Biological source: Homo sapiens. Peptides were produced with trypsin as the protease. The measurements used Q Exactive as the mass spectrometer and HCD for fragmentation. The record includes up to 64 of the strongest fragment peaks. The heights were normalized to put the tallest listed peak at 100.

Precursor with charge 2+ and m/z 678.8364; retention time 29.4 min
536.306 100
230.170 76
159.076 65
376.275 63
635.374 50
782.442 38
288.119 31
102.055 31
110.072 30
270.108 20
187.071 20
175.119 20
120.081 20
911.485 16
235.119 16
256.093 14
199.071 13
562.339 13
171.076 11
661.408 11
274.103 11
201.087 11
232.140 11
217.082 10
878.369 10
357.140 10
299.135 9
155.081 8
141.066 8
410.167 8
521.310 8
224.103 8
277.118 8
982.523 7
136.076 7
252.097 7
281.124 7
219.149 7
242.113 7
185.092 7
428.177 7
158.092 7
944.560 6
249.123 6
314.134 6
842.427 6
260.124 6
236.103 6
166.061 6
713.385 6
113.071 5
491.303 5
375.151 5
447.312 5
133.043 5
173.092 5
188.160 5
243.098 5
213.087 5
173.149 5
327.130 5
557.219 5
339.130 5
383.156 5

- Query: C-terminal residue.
  That is lysine (K).

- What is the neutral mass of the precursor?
  1355.658 Da = 2 × (m/z − 1.00728).

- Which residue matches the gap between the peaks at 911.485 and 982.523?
  The residue matching the gap of 71.038 is alanine (A), residue mass 71.037.

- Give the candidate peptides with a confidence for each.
    TGESAEFVC[Carbamidomethyl]K[TMT6plex], 99%

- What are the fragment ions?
  376.28 y1; 536.31 y2; 635.37 y3; 782.44 y4; 911.49 y5; 982.52 y6; 159.08 b2; 288.12 b3; 375.15 b4; 141.07 b2-18; 270.11 b3-18; 357.14 b4-18; 428.18 b5-18; 557.22 b6-18; 260.12 a3; 173.09 internal AE-28; 187.07 internal GE; 199.07 internal ES-18; 201.09 internal AE; 217.08 internal ES; 249.12 internal EF-28; 256.09 internal GES-18; 274.10 internal GES; 277.12 internal EF; 102.06 immonium E; 120.08 immonium F; 133.04 immonium C(cam); 230.17 intact tag

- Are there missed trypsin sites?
  Missed sites: 0.